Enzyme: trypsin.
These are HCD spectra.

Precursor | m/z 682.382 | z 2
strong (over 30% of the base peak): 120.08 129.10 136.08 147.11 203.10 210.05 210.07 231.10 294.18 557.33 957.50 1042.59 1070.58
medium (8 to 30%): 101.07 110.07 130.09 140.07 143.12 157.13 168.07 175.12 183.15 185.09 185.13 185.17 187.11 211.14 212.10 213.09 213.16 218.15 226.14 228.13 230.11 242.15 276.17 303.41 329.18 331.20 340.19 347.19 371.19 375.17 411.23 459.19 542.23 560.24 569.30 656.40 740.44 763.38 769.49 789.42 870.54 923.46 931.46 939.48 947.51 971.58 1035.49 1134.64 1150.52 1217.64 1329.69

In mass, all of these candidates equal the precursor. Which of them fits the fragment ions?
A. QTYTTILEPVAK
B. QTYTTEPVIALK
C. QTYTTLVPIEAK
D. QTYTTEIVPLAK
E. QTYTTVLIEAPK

Answer: C

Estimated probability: 99%
Labelled peaks: y5 557.33, y1-H2O 129.10, Imm-Y 136.08, y1 147.11, y1-NH3 130.09, a1 101.07, y6 656.40, b7-H2O 789.42, internal PIE 340.19, b11 1217.64, y10 1134.64, b2-H2O 212.10, y2 218.15, y8 870.54, y9 971.58, y7 769.49, b2 230.11, y3 347.19, b3-H2O 375.17, internal PIEA 411.23, b2-NH3 213.09, y3-H2O 329.18